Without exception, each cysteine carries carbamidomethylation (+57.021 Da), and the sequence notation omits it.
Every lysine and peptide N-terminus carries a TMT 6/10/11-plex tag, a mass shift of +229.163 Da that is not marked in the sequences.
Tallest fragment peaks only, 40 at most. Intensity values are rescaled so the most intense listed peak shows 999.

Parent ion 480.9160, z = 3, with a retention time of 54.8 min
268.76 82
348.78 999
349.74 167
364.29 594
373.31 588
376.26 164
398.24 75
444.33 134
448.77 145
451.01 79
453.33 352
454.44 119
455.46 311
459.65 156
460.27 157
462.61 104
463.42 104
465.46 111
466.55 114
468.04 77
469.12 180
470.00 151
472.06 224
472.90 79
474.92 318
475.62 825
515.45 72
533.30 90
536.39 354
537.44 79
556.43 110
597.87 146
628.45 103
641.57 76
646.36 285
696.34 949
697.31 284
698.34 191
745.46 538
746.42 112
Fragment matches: 376.26 y1, 536.39 y2, 268.76 y2++, 696.34 y3, 348.78 y3++, 398.24 y4++, 448.77 y5++, 646.36 b4, 745.46 b5, 373.31 b5++, 453.33 b6++, 533.30 b7++, 364.29 b5-H2O++, 444.33 b6-H2O++, 474.92 parent-H2O+++, 537.44 y2 iso1, 697.31 y3 iso1, 746.42 b5 iso1
Best hit: NSNTVCCK
Chance of being right: 99%
Next best: none close
Modified residues: only the fixed ones; Elemental formula: C52[13C]8H103N15[15N]2O19S2; Intensity explained: 63%; Source protein: Protein sprouty homolog 2 (SPRY2, O43597); Organism: Homo sapiens; Precursor neutral mass: 1439.726 Da

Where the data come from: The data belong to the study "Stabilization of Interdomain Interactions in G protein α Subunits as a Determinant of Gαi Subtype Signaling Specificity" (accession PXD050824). The origin of the sample is Homo sapiens. Proximity-labeling proteomics compared the interaction partners of the closely related G protein subunits Gαi1 and Gαi2 to explain why Gαi1 engages targets such as PDZ-RhoGEF more strongly. Labeled proteins were digested on bead, multiplexed with TMT 11-plex and fractionated, so each run mixes all conditions. The proteins had been digested by trypsin. Fragment spectra were generated by CID and measured on Orbitrap Fusion. Expect fragment mass errors of up to 0.5 m/z.